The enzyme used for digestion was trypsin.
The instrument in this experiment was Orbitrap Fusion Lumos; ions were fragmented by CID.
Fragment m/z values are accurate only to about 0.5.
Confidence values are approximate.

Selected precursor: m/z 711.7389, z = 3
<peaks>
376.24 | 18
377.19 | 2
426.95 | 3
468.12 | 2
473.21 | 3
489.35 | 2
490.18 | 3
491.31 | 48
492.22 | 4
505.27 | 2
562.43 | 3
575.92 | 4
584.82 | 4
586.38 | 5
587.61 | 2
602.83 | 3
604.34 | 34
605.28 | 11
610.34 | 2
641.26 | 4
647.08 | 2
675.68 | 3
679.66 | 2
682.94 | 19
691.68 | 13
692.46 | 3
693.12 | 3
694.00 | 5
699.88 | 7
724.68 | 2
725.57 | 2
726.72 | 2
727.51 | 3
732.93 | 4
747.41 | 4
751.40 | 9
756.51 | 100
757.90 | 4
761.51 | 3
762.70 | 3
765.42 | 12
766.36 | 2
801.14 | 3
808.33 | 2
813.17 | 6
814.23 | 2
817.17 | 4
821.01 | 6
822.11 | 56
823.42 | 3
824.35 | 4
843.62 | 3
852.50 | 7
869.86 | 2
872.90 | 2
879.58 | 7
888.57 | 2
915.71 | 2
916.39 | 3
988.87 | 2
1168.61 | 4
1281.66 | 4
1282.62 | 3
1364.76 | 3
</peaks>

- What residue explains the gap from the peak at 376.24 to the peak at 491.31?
  Peak-to-peak difference 115.07; matches aspartate (D), residue mass 115.03.

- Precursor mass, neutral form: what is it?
  From (m/z − 1.00728) × 3 we get 2132.195 Da.

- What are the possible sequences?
  LLLQGEADQSLLTFIDK(tmt)
Probability: 99%
Other candidates: none close

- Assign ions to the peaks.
  376.24: y1+, 377.19: y1+ iso1, 491.31: y2+, 492.22: y2+ iso1, 584.82: b11++, 586.38: y3-H2O+, 604.34: y3+, 605.28: y3+ iso1, 682.94: b13-H2O++, 691.68: b13++, 751.40: y4+, 756.51: b14-H2O++, 765.42: b14++, 822.11: b15++, 823.42: b8-NH3+, 852.50: y5+, 879.58: b16++, 1168.61: b11+, 1281.66: b12+, 1282.62: b12+ iso1

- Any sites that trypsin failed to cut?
  No.

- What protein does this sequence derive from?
  DNA-dependent protein kinase catalytic subunit (PRKDC, P78527), residues 3051 to 3067.